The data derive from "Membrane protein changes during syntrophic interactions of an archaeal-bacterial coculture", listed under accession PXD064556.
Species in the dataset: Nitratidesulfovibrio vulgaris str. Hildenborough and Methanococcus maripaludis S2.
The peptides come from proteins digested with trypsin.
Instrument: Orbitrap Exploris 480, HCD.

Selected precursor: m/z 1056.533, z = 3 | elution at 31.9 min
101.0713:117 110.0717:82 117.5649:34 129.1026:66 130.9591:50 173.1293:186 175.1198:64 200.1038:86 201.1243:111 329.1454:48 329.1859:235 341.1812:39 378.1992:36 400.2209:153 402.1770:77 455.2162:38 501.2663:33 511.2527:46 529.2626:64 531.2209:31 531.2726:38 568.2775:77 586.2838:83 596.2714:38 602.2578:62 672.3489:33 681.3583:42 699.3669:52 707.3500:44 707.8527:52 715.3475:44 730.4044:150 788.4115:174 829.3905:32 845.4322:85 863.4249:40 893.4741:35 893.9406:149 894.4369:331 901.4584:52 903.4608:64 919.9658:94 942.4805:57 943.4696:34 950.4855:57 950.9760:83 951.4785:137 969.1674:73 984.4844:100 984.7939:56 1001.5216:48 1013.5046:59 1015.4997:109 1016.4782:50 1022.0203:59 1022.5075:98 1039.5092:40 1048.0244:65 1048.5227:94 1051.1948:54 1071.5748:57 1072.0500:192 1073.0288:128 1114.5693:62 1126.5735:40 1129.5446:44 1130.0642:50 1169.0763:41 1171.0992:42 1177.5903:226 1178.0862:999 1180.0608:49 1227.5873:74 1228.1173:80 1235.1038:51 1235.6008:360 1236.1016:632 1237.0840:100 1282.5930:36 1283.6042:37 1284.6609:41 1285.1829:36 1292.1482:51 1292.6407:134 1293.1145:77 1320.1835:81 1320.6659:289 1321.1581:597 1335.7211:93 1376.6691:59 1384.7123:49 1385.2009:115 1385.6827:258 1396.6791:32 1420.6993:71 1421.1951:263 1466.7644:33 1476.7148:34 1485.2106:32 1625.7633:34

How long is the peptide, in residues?
28 amino acid residues.

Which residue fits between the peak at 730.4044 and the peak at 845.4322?
The match is aspartate (D): gap 115.0278, residue mass 115.0269.

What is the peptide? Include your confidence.
SIQAEGIDPDIEIPFEAPREDDAKPMQR
Conf.: high, 90%
Other possibilities: n/a

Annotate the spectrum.
175.12 is y1, 531.27 is y4, 730.40 is y6, 845.43 is y7, 707.35 is y12++, 893.94 is y15++, 950.49 is y16++, 1177.59 is y20++, 1235.10 is y21++, 201.12 is b2, 329.19 is b3, 400.22 is b4, 529.26 is b5, 586.28 is b6, 699.37 is b7, 1227.59 is y10-H2O, 1396.68 is y12-NH3, 1169.08 is y20-NH3++, 511.25 is b5-H2O, 568.28 is b6-H2O, 681.36 is b7-H2O, 894.44 is b9-NH3, 173.13 is a2, 501.27 is a5, 329.15 is int(QAE), 455.22 is int(PDIE), 101.07 is imm. Q, 707.85 is y12++ M+1

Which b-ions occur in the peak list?
b2, b3, b4, b5, b6 and b7.

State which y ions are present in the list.
y1, y4, y6, y7, y12, y15, y16, y20 and y21.

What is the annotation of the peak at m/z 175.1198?
The peak at m/z 175.1198 is y1: the last residue (R), charge 1+.

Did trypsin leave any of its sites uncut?
1 left uncut: after R19.